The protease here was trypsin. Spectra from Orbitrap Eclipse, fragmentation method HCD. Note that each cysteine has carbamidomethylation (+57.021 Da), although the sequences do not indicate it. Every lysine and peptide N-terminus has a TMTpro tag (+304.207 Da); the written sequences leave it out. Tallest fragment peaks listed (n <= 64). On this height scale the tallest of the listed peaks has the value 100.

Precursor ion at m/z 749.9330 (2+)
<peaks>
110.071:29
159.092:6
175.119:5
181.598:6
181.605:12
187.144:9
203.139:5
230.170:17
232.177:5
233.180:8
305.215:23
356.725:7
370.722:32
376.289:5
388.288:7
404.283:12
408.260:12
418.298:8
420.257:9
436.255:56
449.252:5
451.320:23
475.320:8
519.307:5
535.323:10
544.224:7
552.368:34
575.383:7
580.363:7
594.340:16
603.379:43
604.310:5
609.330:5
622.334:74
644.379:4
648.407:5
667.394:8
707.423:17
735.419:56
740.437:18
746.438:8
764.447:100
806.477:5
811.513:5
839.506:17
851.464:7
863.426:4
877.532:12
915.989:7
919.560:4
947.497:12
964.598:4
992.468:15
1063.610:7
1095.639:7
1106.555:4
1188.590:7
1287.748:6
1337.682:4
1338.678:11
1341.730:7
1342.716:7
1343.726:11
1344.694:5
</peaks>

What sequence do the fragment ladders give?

With m/z 749.9330 and charge 2+, the precursor has a neutral mass of 1497.851 Da.

y series (read from the C-terminus; start 19.018, water plus a proton):
y1 451.320: +432.302 = K(+304.21)
y2 552.368: +101.048 = T
y3 667.394: +115.026 = D
y4 764.447: +97.053 = P
y5 877.532: +113.085 = L/I
y6 1063.610: +186.078 = W
Step from the final y ion to the whole peptide (MH+): 435.25 = M with the terminal +304.21

b series | from N-terminus | start H+ (1.007):
b1 436.255: +435.248 = M with the terminal +304.21
b2 622.334: +186.079 = W
b3 735.419: +113.085 = L/I
b5 947.497: +212.078 = a gap (could be D + P, in either order)
Spacing between the final b ion and MH+ minus water: 533.35 = a gap (could be K(+304.21) + T, in either order)

The matched peptide reads MWIPDTK and has a calculated mass of 1497.851 Da. Note that the steps do not separate L from I.

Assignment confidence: firm, 99%
Interpreted peaks: 451.320 [y1]; 552.368 [y2]; 667.394 [y3]; 764.447 [y4]; 877.532 [y5]; 1063.610 [y6]; 436.255 [b1]; 622.334 [b2]; 735.419 [b3]; 947.497 [b5]; 746.438 [y4-H2O]; 408.260 [a1]; 594.340 [a2]; 707.423 [a3]; 159.092 [imm(W)]; 305.215 [whole tag]